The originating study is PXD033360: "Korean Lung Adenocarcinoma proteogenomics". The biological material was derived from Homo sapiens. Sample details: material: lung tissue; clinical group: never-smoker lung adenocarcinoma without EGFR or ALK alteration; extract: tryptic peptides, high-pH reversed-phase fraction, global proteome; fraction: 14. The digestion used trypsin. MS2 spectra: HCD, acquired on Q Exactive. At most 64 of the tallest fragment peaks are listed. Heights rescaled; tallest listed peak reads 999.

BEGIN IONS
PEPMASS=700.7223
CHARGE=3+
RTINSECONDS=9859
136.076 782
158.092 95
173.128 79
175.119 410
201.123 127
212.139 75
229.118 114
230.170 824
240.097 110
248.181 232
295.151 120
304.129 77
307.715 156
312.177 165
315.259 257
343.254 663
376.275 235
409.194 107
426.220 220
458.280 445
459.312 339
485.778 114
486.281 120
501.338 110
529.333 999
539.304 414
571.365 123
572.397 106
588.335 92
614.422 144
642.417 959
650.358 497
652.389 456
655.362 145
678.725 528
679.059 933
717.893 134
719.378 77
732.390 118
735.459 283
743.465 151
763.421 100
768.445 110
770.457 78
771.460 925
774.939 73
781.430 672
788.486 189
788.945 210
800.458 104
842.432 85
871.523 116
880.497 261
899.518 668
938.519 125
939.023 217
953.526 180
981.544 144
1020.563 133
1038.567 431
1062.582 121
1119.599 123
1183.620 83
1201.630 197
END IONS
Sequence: [+229.1629]-LWIEQYGTVEILNHR, secure, 99%
PTMs: a TMT 6/10/11-plex tag on the N-terminus
Monoisotopic mass: 2099.1367 Da
Precursor mass error: +4.0 ppm
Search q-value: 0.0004
Protein: Oxysterol-binding protein-related protein 2 (OSBPL2, Q9H1P3)
Precursor neutral mass: 2099.145 Da
Assignments:
y1: 175.119
y2: 312.177
y3: 426.220
y4: 539.304
y5: 652.389
y6: 781.430
y7: 880.497
y8: 981.544
y9: 1038.567
y10: 1201.630
b1: 343.254
b2: 529.333
b3: 642.417
b4: 771.460
b5: 899.518
b6: 1062.582
b7: 1119.599
y1-NH3: 158.092
y2-NH3: 295.151
y3-NH3: 409.194
y6-H2O: 763.421
y9-H2O: 1020.563
y10-H2O: 1183.620
a1: 315.259
a2: 501.338
a3: 614.422
a4: 743.465
a5: 871.523
int(TV-CO): 173.128
int(TV): 201.123
int(VE): 229.118
immonium Y: 136.076
tag ion: 230.170